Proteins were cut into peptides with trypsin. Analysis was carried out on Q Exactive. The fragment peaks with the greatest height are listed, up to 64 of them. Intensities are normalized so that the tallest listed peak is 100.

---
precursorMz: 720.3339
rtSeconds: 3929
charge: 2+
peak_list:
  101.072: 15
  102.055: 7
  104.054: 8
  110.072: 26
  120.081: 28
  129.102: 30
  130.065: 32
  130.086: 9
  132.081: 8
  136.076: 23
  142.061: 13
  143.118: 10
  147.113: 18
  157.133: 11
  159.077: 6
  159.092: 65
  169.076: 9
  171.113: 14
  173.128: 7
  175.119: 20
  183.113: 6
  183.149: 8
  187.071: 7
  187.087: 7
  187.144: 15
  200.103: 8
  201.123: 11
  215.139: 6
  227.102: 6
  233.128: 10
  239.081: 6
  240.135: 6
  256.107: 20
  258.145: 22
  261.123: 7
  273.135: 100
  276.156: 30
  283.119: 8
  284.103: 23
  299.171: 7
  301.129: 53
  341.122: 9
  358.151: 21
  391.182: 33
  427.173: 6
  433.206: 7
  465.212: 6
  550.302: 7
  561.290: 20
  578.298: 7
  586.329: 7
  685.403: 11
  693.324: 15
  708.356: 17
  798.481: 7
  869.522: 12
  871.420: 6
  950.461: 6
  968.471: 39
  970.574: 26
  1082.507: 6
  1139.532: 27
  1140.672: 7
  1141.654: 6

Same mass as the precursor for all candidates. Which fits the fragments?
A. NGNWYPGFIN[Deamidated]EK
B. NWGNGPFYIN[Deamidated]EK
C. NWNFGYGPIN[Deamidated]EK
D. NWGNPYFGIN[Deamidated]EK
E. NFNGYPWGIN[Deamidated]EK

NWGNPYFGIN[Deamidated]EK (D).

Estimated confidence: 99%
Matched peaks: 102.06 -> Imm-E, 120.08 -> Imm-F, 129.10 -> y1-H2O, 130.09 -> y1-NH3, 136.08 -> Imm-Y, 143.12 -> internal GI-CO, 147.11 -> y1, 159.09 -> Imm-W, 171.11 -> internal GI, 233.13 -> internal PY-CO, 258.15 -> y2-H2O, 261.12 -> internal PY, 273.14 -> a2, 276.16 -> y2, 283.12 -> b2-H2O, 284.10 -> b2-NH3, 301.13 -> b2, 341.12 -> b3-NH3, 358.15 -> b3, 391.18 -> y3, 433.21 -> internal FGIN[Deamidated], 465.21 -> internal PYFG, 561.29 -> y5, 578.30 -> internal PYFGI, 693.32 -> internal PYFGIN[Deamidated], 708.36 -> y6, 871.42 -> y7, 950.46 -> y8-H2O, 968.47 -> y8, 1082.51 -> y9, 1139.53 -> y10